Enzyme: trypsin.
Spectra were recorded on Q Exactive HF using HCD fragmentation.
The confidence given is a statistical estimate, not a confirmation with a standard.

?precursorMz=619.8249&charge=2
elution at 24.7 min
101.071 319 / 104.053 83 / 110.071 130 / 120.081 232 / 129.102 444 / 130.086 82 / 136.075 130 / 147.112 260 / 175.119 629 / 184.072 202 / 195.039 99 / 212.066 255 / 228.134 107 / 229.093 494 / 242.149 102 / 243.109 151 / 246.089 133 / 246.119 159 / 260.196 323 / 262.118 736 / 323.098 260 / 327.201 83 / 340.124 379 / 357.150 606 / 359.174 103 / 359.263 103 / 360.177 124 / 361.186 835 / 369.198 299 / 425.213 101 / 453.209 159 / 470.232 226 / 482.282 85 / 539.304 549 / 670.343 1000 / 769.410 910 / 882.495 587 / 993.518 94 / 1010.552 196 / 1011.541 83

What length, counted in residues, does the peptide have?
Length: 11 residues.

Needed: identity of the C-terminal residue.
Arginine, i.e. R.

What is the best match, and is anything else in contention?
NNQLVMGIGHR - confident

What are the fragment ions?
  101.071 imm Q
  104.053 imm M
  110.071 imm H
  175.119 y1
  212.066 b2-NH3
  228.134 internal GIG
  229.093 b2
  242.149 internal QL
  243.109 internal NQ
  340.124 b3-NH3
  357.150 b3
  359.174 internal MGIG
  369.198 y3
  453.209 b4-NH3
  470.232 b4
  482.282 y4
  539.304 y5
  670.343 y6
  769.410 y7
  882.495 y8
  993.518 y9-NH3
  1010.552 y9

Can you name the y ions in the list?
y1, y3, y4, y5, y6, y7, y8 and y9.

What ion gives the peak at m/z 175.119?
For m/z 175.119, the assignment is y1: the last residue (R), charge 1+.